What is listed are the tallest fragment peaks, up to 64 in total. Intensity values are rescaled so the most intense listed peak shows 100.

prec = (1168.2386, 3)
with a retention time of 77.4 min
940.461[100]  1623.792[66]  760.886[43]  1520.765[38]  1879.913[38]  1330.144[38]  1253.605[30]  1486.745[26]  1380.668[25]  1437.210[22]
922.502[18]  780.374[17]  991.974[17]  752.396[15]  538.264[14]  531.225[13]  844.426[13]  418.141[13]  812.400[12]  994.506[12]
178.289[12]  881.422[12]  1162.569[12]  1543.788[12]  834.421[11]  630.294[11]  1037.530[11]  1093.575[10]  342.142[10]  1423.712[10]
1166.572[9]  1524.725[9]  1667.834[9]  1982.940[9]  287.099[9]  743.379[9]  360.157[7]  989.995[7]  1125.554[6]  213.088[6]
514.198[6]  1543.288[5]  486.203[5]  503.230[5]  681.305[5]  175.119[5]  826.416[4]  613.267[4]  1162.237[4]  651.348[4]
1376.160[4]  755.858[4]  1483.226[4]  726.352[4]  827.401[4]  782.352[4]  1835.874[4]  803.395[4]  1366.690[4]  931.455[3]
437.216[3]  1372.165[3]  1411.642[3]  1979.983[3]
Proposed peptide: GDNMIVLTPSDHMLVPDFPGLSEDGITITFDR
Confidence: 99%
Mods: none
Mass error: +4.1 ppm
Explained intensity: 90%
Backbone bonds with an ion: 22 of 31
Taxon: Escherichia coli
Precursor neutral mass: 3501.694 Da
Fragment annotation: y1 = 175.119; int PD = 213.088; b3 = 287.099; int PDF = 360.157; b4 = 418.141; y3 = 437.216; a5 = 503.230; b5-NH3 = 514.198; b5 = 531.225; y4 = 538.264; b6-NH3 = 613.267; b6 = 630.294; y5 = 651.348; int PSDHML = 681.305; b7-NH3 = 726.352; b7 = 743.379; y6 = 752.396; y14^2 = 760.886; b15-H2O^2 = 803.395; b15^2 = 812.400; b8-H2O = 826.416; b8-NH3 = 827.401; y15^2 = 834.421; b8 = 844.426; y8 = 922.502; y17-H2O^2 = 931.455; y17^2 = 940.461; y18^2 = 989.995; b18^2 = 991.974; y9 = 1037.530; b21^2 = 1125.554; p-H2O^3 = 1162.237; p-NH3^3 = 1162.569; y10 = 1166.572; y11 = 1253.605; y24^2 = 1330.144; y12 = 1366.690; y25-NH3^2 = 1372.165; b26^2 = 1376.160; y25^2 = 1380.668; b13 = 1411.642; y13 = 1423.712; y26^2 = 1437.210; b28^2 = 1483.226; y27^2 = 1486.745; y14 = 1520.765; b14 = 1524.725; y28^2 = 1543.288; y28^2 isotope = 1543.788; b15 = 1623.792; y15 = 1667.834; b17 = 1835.874; y17 = 1879.913; b18 = 1982.940

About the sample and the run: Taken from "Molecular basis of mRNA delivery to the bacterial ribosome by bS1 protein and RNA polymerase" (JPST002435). Organism(s): Escherichia coli. The proteins had been digested by trypsin. Which instrument and fragmentation? Orbitrap Fusion Lumos and HCD.